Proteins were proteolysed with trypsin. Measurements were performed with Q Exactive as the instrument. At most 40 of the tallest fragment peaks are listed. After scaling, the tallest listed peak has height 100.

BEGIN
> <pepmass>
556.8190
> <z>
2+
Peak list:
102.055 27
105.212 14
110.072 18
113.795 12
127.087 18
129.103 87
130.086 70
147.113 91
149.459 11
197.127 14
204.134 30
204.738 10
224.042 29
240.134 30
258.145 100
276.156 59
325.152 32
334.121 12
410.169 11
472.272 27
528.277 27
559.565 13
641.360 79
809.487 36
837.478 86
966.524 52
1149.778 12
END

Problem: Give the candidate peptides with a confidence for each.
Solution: ERLELPVEK (firm)

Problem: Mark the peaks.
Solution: 102.06 a1 | 129.10 y1-H2O | 130.09 y1-NH3 | 147.11 y1 | 197.13 internal PV | 258.15 y2-H2O | 276.16 y2 | 472.27 y4 | 528.28 b4 | 641.36 b5 | 809.49 y7-H2O | 837.48 b7 | 966.52 b8

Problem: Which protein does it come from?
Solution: Beta-ketoacyl-[acyl-carrier-protein] synthase III 1 (fabHA, O34746), residues 249 to 257.

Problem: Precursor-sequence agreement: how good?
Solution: Expected m/z 556.8191; deviation -0.2 ppm.

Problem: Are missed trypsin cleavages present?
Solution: It contains 1, located after R2.

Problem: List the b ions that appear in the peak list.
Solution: b4, b5, b7 and b8.